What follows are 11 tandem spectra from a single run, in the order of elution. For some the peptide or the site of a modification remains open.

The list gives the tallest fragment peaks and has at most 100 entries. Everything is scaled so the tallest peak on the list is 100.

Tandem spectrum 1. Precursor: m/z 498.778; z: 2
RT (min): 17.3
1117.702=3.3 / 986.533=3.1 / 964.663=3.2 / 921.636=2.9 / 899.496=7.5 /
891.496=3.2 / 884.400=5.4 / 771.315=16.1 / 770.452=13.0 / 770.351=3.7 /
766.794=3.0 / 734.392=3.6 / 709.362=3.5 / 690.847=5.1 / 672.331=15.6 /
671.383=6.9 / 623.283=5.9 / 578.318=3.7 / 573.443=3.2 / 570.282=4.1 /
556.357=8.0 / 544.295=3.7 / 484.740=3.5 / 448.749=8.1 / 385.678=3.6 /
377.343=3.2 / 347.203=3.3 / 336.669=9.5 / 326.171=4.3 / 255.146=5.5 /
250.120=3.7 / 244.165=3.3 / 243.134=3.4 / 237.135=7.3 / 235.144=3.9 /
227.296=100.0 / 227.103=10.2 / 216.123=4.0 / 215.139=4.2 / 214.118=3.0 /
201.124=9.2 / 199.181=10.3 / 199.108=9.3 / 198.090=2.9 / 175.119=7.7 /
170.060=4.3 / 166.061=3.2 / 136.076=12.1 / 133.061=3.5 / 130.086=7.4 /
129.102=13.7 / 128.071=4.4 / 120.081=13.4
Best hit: PEVDVRGPK (0.99)
Molecular formula: C43H73N13O14
Cleavages seen: 5 of 8
What each peak is: y2 (244.165), y5 (556.357), y6 (671.383), y7 (770.452), y8 (899.496), b2 (227.103), b3 (326.171), y1-H2O (129.102), y1-NH3 (130.086), a2 (199.108)

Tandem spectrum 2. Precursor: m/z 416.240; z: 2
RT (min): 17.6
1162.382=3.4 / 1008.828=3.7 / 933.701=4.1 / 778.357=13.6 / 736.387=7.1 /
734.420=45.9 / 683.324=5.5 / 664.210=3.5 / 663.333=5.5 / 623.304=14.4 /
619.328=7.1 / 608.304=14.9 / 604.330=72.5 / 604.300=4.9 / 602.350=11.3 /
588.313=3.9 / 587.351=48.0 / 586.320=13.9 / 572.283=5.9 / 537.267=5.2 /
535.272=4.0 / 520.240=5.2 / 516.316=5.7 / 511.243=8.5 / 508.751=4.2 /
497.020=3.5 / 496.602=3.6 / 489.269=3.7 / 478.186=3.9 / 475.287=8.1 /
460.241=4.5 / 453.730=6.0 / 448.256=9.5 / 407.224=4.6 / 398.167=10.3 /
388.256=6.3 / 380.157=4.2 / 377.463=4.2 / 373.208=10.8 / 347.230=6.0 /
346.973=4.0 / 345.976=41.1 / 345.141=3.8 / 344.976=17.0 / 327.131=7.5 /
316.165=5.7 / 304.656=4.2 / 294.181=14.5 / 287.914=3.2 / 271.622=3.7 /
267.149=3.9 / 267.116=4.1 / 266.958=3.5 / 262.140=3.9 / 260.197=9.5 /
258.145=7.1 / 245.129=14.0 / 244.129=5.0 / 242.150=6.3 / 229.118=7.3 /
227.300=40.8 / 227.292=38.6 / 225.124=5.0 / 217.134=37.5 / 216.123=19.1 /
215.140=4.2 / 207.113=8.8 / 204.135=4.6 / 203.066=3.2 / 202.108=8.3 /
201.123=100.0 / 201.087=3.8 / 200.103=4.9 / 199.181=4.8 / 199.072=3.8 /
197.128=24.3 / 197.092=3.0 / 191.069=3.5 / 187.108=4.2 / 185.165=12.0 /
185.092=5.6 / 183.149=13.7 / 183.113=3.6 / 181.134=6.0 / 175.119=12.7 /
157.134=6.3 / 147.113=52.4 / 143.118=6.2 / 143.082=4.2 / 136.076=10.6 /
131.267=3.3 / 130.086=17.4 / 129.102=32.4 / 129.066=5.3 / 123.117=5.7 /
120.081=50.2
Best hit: PFAQGALK (0.99)
Molecular formula: C39H62N10O10
Cleavages seen: 6 of 7
What each peak is: y1 (147.113), y2 (260.197), y4 (388.256), y5 (516.316), y6 (587.351), y6²⁺ (294.181), y7 (734.420), b2 (245.129), b3 (316.165), b6 (572.283), y1-H2O (129.102), y1-NH3 (130.086), a2 (217.134), internal-GAL (242.150), F immonium (120.081)

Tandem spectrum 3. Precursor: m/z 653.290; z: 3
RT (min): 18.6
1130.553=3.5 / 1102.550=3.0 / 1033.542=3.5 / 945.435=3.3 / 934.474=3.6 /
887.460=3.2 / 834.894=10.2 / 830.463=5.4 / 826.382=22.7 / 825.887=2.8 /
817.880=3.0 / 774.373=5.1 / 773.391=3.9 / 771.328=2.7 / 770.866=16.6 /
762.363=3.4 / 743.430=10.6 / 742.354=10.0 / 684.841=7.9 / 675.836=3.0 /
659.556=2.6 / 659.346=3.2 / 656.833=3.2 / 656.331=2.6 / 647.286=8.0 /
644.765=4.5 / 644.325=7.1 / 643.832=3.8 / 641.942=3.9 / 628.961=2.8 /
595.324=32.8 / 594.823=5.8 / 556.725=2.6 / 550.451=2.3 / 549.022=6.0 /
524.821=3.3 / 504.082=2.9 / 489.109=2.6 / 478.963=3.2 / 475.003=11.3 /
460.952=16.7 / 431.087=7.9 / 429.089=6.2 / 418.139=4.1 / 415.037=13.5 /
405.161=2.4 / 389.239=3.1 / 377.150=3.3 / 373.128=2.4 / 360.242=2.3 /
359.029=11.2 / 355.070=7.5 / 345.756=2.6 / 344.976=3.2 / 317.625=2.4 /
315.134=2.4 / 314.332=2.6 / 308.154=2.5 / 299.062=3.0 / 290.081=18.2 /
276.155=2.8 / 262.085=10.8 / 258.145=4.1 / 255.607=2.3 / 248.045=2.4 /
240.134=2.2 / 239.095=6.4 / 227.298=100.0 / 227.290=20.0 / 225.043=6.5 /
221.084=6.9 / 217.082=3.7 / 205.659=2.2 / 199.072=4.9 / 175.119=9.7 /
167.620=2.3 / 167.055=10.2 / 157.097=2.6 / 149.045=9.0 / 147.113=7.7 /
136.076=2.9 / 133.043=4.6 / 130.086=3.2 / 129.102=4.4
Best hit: C[Carbamidomethyl]EQGDGGTEGHSPSGILEK (0.99)
Molecular formula: C78H124N24O33S
Cleavages seen: 10 of 18
What each peak is: y1 (147.113), y2 (276.155), y3 (389.239), y7 (743.430), y8 (830.463), y13²⁺ (656.331), y14²⁺ (684.841), y15²⁺ (742.354), y16²⁺ (770.866), y17²⁺ (834.894), b2 (290.081), b3 (418.139), y1-H2O (129.102), y1-NH3 (130.086), y2-H2O (258.145), y14-H2O²⁺ (675.836), y17-H2O²⁺ (825.887), y17-NH3²⁺ (826.382), a1 (133.043), a2 (262.085), precursor-H2O³⁺ (647.286), y13²⁺ 13C (656.833)

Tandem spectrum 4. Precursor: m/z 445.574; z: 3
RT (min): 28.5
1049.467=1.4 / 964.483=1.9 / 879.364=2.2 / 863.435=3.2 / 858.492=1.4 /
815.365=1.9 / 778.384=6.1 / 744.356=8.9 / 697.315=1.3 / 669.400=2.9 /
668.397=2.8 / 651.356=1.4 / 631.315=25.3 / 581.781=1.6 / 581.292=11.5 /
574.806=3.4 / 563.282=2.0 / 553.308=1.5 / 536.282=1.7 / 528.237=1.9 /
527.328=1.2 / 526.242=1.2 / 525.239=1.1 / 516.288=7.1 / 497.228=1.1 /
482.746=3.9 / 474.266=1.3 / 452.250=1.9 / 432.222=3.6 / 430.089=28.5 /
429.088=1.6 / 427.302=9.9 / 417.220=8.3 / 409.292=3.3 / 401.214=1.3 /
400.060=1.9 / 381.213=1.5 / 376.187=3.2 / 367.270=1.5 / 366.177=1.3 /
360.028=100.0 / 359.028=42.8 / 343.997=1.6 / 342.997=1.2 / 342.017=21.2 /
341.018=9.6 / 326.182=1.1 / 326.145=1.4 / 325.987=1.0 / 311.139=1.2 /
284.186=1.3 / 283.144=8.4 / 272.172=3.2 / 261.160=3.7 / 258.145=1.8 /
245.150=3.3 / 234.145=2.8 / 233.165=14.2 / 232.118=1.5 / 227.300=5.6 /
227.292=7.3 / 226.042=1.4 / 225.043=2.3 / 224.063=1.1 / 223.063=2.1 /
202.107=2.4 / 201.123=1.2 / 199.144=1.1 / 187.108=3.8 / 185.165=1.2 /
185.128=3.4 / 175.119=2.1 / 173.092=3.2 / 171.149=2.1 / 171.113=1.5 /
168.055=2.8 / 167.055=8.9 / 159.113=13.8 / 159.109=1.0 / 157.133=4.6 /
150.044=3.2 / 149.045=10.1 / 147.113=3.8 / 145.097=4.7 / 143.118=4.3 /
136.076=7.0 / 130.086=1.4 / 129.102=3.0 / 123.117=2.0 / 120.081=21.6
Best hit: SVAITPDHLEPR (0.90)
Molecular formula: C58H95N17O19
Cleavages seen: 8 of 11
What each peak is: y1 (175.119), y2 (272.172), y3 (401.214), y5 (651.356), y5²⁺ (326.182), y7 (863.435), y7²⁺ (432.222), y8 (964.483), y8²⁺ (482.746), y10²⁺ (574.806), b2 (187.108), b3 (258.145), a2 (159.113)

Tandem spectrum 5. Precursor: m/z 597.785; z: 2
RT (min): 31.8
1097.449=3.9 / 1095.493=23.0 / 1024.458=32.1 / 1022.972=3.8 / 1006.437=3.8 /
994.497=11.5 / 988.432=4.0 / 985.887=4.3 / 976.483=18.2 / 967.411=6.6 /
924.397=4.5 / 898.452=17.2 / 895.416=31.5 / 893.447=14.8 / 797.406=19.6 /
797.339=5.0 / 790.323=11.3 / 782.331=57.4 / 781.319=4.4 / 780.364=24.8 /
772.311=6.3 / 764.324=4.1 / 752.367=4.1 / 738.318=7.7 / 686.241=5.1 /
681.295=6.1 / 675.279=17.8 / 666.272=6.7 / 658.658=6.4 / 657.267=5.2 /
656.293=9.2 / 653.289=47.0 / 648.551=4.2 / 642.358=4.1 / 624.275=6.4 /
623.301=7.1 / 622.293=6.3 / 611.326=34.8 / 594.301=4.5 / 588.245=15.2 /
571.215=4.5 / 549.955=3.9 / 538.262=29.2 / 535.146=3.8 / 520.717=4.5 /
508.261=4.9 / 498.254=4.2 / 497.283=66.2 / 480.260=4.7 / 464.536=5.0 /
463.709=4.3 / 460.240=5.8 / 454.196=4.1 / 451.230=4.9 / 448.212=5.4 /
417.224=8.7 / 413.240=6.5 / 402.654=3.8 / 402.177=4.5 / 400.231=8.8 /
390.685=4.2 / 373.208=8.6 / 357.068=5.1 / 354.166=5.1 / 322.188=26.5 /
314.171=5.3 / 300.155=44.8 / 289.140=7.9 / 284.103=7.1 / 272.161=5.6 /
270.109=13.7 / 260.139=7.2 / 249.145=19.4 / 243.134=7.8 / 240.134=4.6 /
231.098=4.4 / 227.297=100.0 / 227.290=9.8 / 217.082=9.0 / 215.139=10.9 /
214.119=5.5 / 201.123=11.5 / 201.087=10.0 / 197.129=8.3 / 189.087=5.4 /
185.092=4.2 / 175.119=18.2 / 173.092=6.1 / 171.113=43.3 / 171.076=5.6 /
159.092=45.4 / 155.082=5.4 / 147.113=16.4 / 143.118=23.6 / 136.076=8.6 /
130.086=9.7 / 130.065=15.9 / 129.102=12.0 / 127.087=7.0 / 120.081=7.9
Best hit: VAELEN[Deamidated]SEFR (0.99)
Molecular formula: C51H79N13O20
Cleavages seen: 9 of 9
What each peak is: y1 (175.119), y2 (322.188), y3 (451.230), y4 (538.262), y5 (653.289), y6 (782.331), y7 (895.416), y7²⁺ (448.212), y8 (1024.458), y9 (1095.493), b2 (171.113), b3 (300.155), b4 (413.240), y6-H2O (764.324), a2 (143.118), a3 (272.161), internal-AEL (314.171), F immonium (120.081)

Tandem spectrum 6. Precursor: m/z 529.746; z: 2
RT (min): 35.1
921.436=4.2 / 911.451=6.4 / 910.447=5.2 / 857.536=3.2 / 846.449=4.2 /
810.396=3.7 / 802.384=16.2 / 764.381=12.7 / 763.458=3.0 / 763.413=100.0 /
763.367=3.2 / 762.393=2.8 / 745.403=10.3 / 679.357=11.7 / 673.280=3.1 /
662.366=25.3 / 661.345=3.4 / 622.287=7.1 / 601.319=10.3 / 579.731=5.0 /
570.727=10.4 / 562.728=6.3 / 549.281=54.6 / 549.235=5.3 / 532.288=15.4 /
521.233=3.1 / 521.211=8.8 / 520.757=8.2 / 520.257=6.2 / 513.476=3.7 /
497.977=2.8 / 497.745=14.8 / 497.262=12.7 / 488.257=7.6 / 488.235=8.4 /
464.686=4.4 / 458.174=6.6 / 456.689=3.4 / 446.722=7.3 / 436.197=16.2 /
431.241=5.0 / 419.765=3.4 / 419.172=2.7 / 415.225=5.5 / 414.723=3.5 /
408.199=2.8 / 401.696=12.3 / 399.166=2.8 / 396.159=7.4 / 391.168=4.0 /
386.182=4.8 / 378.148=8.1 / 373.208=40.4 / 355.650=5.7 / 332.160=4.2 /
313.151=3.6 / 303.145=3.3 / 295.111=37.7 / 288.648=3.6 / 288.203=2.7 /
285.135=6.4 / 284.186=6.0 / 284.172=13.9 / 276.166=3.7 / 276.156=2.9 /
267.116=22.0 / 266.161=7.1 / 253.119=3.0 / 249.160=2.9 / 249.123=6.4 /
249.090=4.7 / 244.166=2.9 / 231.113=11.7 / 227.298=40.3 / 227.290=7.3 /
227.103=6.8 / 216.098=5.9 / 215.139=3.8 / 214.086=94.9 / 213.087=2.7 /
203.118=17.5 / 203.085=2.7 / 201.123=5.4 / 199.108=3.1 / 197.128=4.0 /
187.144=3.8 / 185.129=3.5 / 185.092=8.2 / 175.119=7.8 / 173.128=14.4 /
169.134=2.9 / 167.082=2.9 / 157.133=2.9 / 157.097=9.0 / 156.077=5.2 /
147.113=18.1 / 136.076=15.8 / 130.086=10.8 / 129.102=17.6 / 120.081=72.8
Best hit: M[Oxidation]FYIDPEK (0.99)
Molecular formula: C49H71N9O15S
Cleavages seen: 7 of 7
What each peak is: y1 (147.113), y2 (276.156), y3 (373.208), y4 (488.235), y5 (601.319), y6 (764.381), y7 (911.451), b2 (295.111), b3 (458.174), y1-H2O (129.102), y1-NH3 (130.086), b2-CH4SO (231.113), b5-CH4SO (622.287), a2 (267.116), precursor-CH4SO²⁺ (497.745), precursor-NH3²⁺ (521.233), F immonium (120.081), Y immonium (136.076)

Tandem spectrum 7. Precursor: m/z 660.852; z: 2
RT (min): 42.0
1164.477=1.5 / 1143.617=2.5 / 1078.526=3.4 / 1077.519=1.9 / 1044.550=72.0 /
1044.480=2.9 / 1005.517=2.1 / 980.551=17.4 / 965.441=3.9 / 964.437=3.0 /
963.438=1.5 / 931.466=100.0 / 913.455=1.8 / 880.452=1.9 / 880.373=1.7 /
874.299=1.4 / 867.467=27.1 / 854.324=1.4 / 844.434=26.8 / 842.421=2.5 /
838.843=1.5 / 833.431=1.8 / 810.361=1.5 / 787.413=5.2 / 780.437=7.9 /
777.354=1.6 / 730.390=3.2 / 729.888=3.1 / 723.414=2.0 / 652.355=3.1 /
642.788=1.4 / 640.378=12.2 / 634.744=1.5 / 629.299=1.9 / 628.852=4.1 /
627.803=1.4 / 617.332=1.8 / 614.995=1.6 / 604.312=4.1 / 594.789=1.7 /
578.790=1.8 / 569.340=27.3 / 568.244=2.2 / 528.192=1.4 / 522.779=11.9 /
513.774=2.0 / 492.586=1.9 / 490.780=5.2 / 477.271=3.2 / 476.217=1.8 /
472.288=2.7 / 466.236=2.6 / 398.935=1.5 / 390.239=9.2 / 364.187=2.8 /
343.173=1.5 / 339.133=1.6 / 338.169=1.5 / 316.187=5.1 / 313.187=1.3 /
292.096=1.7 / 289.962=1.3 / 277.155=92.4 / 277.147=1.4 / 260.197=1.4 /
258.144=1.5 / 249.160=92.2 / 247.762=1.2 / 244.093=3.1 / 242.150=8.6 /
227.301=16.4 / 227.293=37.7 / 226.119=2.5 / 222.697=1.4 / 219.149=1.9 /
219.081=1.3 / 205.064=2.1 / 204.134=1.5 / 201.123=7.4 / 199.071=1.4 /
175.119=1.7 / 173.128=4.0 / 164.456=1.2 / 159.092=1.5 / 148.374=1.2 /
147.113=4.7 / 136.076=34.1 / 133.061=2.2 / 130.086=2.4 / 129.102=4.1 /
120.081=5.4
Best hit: IYISGM[Oxidation]APRPSL (0.99)
Molecular formula: C59H97N15O17S
Cleavages seen: 9 of 11
What each peak is: y3 (316.187), y4 (472.288), y5 (569.340), y6 (640.378), y7 (787.413), y8 (844.434), y9 (931.466), y9²⁺ (466.236), y10 (1044.550), y10²⁺ (522.779), y11²⁺ (604.312), b2 (277.155), b3 (390.239), b4 (477.271), b9 (1005.517), y2-H2O (201.123), y7-CH4SO (723.414), y8-CH4SO (780.437), y9-CH4SO (867.467), y9-H2O (913.455), y10-CH4SO (980.551), y10-CH4SO²⁺ (490.780), y10-H2O²⁺ (513.774), y11-CH4SO (1143.617), b6-CH4SO (617.332), a2 (249.160), precursor-CH4SO²⁺ (628.852), internal-GM[Oxidation] (205.064), internal-M[Oxidation]A (219.081), internal-ISG (258.144), internal-SGM[Oxidation] (292.096), internal-YIS (364.187), Y immonium (136.076)

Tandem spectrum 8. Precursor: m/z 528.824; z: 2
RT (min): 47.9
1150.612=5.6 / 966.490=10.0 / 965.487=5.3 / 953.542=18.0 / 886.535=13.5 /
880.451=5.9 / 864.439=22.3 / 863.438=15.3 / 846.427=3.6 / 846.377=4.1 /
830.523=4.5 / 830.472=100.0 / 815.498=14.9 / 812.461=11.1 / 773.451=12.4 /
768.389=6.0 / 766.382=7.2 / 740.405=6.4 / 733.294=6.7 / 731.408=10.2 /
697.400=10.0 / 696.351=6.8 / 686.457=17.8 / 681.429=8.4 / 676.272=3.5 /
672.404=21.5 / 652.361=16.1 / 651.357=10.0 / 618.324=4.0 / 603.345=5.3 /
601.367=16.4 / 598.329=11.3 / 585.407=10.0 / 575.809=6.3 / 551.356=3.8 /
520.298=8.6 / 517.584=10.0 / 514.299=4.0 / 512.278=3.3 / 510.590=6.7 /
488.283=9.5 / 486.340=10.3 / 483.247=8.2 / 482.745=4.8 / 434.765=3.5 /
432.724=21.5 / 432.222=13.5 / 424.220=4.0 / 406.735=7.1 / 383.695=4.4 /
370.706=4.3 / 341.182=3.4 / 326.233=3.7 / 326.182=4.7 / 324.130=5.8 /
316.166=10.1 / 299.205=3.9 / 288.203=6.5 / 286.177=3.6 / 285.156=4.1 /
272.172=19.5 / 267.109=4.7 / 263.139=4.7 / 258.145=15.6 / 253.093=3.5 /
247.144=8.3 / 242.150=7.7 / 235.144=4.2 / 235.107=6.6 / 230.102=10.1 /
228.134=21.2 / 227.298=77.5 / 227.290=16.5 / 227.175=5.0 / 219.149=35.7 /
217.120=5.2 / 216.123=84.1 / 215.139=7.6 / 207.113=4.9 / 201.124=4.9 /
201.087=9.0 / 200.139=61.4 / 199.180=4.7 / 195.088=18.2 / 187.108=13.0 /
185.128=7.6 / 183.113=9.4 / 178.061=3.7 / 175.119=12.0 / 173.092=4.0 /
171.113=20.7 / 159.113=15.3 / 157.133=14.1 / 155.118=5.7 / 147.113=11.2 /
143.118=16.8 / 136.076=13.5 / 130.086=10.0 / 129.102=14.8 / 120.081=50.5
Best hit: GLAETVLVVR (0.85)
Molecular formula: C47H85N13O14
Cleavages seen: 6 of 9
What each peak is: y1 (175.119), y4 (486.340), y5 (585.407), y6 (686.457), y7 (815.498), y8 (886.535), b2 (171.113), b3 (242.150), y8-H2O²⁺ (434.765), a2 (143.118)

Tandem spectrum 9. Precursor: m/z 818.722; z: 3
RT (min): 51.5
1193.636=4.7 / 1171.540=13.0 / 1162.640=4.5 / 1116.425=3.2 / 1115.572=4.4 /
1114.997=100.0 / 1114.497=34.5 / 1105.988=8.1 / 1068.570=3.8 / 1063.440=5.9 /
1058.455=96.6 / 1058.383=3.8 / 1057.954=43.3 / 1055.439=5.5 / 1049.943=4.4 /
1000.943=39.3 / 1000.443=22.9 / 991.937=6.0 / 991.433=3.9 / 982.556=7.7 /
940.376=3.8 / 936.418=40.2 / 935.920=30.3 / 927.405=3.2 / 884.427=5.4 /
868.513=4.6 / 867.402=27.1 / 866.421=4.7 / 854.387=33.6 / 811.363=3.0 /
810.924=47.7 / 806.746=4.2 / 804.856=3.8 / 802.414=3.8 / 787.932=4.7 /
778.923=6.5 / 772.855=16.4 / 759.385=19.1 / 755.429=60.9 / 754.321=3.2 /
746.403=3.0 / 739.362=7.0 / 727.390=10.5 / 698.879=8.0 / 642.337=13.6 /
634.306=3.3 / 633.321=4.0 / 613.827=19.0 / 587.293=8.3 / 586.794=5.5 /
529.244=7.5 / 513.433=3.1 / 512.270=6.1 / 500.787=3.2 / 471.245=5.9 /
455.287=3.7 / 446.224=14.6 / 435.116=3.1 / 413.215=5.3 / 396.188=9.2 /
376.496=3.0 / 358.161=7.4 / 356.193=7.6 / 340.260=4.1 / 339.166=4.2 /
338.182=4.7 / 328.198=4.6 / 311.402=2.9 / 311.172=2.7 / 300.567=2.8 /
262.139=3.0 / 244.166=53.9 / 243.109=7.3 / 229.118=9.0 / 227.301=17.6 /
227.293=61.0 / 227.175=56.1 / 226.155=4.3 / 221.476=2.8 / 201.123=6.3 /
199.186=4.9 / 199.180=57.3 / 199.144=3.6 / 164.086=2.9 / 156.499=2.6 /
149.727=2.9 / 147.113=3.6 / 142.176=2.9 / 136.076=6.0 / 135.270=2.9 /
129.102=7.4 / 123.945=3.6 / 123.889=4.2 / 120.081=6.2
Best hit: LLIDEYYNEEGLQN[Deamidated]GEGQRGR (0.85)
Molecular formula: C104H160N30O39
Cleavages seen: 8 of 20
What each peak is: y7 (759.385), y11²⁺ (586.794), y14²⁺ (772.855), y15²⁺ (854.387), y16²⁺ (935.920), y17²⁺ (1000.443), y18²⁺ (1057.954), y19²⁺ (1114.497), b2 (227.175), b3 (340.260), b4 (455.287), y16-NH3²⁺ (927.405), y17-H2O²⁺ (991.433), y17-NH3²⁺ (991.937), y19-NH3²⁺ (1105.988), a2 (199.180), internal-IDE (358.161), internal-LIDE (471.245), Y immonium (136.076), y16²⁺ 13C (936.418), y17²⁺ 13C (1000.943), y18²⁺ 13C (1058.455)

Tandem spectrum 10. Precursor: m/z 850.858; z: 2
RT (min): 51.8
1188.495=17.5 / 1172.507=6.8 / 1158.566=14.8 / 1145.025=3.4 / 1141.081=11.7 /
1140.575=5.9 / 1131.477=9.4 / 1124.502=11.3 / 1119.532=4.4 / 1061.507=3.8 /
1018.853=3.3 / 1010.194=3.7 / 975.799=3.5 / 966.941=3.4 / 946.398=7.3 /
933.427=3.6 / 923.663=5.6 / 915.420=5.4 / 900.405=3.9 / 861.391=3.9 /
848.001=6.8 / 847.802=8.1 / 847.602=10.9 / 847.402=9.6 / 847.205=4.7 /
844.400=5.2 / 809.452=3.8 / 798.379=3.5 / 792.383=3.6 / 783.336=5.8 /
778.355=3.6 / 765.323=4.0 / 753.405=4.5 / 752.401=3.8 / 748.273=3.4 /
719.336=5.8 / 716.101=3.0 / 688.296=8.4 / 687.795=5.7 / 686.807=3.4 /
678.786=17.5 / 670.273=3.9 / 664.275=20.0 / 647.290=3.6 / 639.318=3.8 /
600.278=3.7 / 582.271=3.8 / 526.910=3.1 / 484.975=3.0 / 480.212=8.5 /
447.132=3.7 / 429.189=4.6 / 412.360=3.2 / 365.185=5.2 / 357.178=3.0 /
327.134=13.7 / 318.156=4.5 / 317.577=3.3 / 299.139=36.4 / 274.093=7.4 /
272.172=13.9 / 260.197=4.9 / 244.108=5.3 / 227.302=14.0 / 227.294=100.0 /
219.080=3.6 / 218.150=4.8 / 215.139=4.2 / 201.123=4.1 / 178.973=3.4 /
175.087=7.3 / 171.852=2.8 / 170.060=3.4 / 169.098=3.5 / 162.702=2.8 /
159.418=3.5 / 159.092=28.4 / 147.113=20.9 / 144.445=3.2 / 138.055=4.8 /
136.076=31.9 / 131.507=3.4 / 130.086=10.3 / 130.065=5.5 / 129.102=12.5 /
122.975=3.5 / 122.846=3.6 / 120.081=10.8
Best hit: YYWGGQYTW[Oxidation]DM[Oxidation]AK (0.75)
What each peak is: y1 (147.113), y2 (218.150), y3 (365.185), y4 (480.212), y6 (783.336), y7 (946.398), y9 (1131.477), y10 (1188.495), y11²⁺ (687.795), b2 (327.134), y1-H2O (129.102), y1-NH3 (130.086), y2-NH3 (201.123), y5-H2O (664.275), y6-CH4SO (719.336), y6-H2O (765.323), y10-CH4SO (1124.502), y11-H2O²⁺ (678.786), a2 (299.139), internal-WGGQ (429.189), Y immonium (136.076), W immonium (159.092), y11²⁺ 13C (688.296)

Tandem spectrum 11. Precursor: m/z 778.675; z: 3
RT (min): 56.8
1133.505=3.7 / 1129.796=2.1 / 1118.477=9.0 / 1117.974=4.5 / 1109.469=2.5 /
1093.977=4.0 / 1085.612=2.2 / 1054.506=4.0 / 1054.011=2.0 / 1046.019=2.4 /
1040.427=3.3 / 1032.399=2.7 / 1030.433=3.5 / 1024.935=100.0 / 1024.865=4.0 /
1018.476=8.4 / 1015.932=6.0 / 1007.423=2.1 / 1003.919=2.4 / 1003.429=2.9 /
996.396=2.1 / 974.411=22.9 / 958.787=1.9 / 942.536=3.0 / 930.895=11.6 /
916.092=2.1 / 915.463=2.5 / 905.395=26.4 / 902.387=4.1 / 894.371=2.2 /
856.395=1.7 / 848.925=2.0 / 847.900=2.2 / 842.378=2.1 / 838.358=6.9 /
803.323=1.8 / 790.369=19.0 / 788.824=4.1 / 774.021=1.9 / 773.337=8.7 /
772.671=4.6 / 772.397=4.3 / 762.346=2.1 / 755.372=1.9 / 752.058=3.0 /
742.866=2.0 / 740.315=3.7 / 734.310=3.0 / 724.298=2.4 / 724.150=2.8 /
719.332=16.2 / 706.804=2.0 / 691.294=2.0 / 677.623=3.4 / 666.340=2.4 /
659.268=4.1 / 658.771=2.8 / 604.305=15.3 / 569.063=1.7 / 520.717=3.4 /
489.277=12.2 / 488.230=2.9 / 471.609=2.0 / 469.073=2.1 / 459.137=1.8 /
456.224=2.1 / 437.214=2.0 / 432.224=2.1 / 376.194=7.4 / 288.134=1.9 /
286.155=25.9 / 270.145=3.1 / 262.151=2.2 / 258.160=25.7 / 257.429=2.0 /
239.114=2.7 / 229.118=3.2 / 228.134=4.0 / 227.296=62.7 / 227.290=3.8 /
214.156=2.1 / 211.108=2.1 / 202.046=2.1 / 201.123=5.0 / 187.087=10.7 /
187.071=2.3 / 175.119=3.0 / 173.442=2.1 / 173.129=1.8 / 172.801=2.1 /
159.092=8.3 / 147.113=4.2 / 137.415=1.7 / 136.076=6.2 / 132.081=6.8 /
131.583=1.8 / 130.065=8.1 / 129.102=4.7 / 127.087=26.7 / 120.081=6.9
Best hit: VWTSGQVEEYDLDADDINSR, carrying a sodium ion in place of a proton (+21.982 Da) at an undetermined site (0.90)
What each peak is: y1 (175.119), y2 (262.151), y3 (376.194), y4 (489.277), y5 (604.305), y6 (719.332), y7 (790.369), y8 (905.395), y9 (1018.476), y10 (1133.505), y12²⁺ (724.298), y13²⁺ (788.824), y14²⁺ (838.358), y15²⁺ (902.387), y16²⁺ (930.895), y17²⁺ (974.411), y18²⁺ (1024.935), y19²⁺ (1117.974), b2 (286.155), y7-NH3 (773.337), y18-H2O²⁺ (1015.932), y19-NH3²⁺ (1109.469), b4-H2O (456.224), a2 (258.160), precursor-H2O³⁺ (772.671), internal-DA (187.071), internal-VE-CO (201.123), internal-VE-H2O (211.108), internal-QV (228.134), internal-VE (229.118), internal-WT (288.134), Y immonium (136.076), W immonium (159.092), y19²⁺ 13C (1118.477)

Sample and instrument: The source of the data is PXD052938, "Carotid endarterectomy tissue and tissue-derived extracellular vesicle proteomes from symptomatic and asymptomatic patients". The sample analysed here came from Homo sapiens. The digestion used trypsin. Acquired on Orbitrap Exploris 480 with HCD.